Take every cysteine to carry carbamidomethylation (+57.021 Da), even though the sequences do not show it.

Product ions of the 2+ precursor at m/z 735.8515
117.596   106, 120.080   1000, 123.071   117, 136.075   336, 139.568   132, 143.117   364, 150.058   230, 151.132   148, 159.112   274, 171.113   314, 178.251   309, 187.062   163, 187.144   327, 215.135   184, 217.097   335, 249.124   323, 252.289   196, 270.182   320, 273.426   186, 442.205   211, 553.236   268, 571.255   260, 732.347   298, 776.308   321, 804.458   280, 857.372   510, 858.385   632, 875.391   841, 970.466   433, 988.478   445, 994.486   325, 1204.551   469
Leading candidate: QPNFTETGIFSVM (probable)
Mods: none
Theoretical neutral mass: 1469.6861 Da
Precursor error: +1.6 ppm
Matched intensity: 49%
Cleavages seen: 4 of 12
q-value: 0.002
Source protein: Phosphoribosylformylglycinamidine synthase subunit PurL (purL, P65900)
Residues: 38-50
Taxon: Staphylococcus aureus
Neutral mass: 1469.688 Da
Termini: one end was not made by the enzyme
Order taken from the database: Q1-G8, F10-S11
Peaks accounted for: 120.08 is immonium F, 875.39 is b8, 857.37 is b8-H2O, 1204.55 is b11-H2O, 988.48 is b9, 970.47 is b9-H2O, 143.12 is internal GI-CO, 249.12 is y2, 171.11 is internal GI, 571.26 is b5-NH3, 150.06 is y1

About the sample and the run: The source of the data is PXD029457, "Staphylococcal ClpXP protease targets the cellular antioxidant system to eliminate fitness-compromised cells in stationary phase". This one is from Staphylococcus aureus. The protease here was trypsin. The spectra were recorded on Orbitrap Fusion Lumos.